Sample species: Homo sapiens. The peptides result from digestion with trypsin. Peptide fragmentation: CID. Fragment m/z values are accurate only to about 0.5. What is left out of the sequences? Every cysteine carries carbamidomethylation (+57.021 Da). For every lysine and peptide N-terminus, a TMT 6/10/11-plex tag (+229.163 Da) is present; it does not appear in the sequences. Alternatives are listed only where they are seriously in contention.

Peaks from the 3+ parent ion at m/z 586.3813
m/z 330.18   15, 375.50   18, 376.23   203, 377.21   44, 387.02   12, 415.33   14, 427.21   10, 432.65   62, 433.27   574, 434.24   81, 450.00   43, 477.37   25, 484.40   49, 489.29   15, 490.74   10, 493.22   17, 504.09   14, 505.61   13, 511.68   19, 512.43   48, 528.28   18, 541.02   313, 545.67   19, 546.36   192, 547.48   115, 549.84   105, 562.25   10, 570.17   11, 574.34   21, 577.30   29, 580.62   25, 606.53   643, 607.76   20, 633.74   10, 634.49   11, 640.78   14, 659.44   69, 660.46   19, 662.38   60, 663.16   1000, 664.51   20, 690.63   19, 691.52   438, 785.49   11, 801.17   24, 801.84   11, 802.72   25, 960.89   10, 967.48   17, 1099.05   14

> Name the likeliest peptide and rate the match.
LINSQISLLIGK
Confidence: 99%

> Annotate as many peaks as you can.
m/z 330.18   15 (n/a), 375.50   18 (n/a), 376.23   203 (y1), 377.21   44 (y1 13C), 387.02   12 (n/a), 415.33   14 (n/a), 427.21   10 (n/a), 432.65   62 (n/a), 433.27   574 (y2), 434.24   81 (y2 13C), 450.00   43 (b6^2+), 477.37   25 (n/a), 484.40   49 (b7-18^2+), 489.29   15 (n/a), 490.74   10 (n/a), 493.22   17 (n/a), 504.09   14 (n/a), 505.61   13 (n/a), 511.68   19 (n/a), 512.43   48 (n/a), 528.28   18 (n/a), 541.02   313 (b8-18^2+), 545.67   19 (n/a), 546.36   192 (y3), 547.48   115 (n/a), 549.84   105 (b8^2+), 562.25   10 (n/a), 570.17   11 (n/a), 574.34   21 (n/a), 577.30   29 (n/a), 580.62   25 (p-18^3+), 606.53   643 (b9^2+), 607.76   20 (n/a), 633.74   10 (n/a), 634.49   11 (n/a), 640.78   14 (n/a), 659.44   69 (y4), 660.46   19 (y4 13C), 662.38   60 (n/a), 663.16   1000 (b10^2+), 664.51   20 (n/a), 690.63   19 (n/a), 691.52   438 (b11^2+), 785.49   11 (n/a), 801.17   24 (n/a), 801.84   11 (n/a), 802.72   25 (n/a), 960.89   10 (n/a), 967.48   17 (n/a), 1099.05   14 (n/a)